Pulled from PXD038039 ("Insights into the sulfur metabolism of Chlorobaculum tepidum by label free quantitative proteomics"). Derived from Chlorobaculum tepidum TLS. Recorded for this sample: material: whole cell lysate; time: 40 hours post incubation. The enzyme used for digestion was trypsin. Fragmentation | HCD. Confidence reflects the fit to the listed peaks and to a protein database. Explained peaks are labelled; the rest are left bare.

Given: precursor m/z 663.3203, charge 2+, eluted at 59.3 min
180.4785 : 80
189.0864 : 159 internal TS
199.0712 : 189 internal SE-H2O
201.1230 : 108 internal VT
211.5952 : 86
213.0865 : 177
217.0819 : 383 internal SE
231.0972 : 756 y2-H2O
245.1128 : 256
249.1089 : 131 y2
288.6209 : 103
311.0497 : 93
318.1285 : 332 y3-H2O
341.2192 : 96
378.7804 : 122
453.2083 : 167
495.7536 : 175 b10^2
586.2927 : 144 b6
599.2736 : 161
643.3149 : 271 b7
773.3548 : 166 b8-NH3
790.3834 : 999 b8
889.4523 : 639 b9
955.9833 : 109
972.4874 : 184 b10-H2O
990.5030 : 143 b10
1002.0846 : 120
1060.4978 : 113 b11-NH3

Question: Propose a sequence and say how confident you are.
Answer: KSQNGAGFVTSET 0.99